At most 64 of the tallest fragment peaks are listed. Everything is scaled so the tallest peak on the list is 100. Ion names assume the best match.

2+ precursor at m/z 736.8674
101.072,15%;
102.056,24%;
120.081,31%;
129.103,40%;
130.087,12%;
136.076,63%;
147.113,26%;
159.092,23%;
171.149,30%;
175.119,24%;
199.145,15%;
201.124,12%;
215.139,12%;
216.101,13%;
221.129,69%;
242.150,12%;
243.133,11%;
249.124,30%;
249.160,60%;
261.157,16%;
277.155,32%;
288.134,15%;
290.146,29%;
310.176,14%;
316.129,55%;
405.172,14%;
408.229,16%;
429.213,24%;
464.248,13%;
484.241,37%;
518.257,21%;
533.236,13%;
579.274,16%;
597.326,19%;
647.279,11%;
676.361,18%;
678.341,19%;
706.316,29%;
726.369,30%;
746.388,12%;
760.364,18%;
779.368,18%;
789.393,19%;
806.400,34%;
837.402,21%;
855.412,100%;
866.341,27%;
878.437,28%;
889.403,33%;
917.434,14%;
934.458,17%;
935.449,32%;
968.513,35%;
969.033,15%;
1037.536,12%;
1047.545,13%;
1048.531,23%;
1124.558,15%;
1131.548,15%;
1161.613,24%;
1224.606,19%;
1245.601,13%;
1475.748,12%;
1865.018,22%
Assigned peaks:
  120.081 Imm-F
  129.103 y1-H2O
  130.087 y1-NH3
  147.113 y1
  221.129 a2
  249.124 b2
  261.157 y2
  408.229 y3
  706.316 b7-H2O
  1224.606 y11
Plausible peptides: {"TFTSTDADLLFNK": "probable, 90%"}
Mods: none; Chemical formula: C66H101N15O23; Precursor mass error: +0.5 ppm; Backbone bonds with an ion: 4 of 12; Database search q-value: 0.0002; Source protein: P25-alpha (Tb04.2H8.1370, D6XFL0); Taxon: Trypanosoma brucei; Observed mass: 1471.720 Da

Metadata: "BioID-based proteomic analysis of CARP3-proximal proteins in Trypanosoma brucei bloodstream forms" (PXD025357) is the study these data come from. This one is from Trypanosoma brucei. The sample: material: cells; time: bloodstream form. Protein digestion was performed with trypsin. Instrument of acquisition: Q Exactive. Charge deconvolution was applied to those fragments whose charge was readable.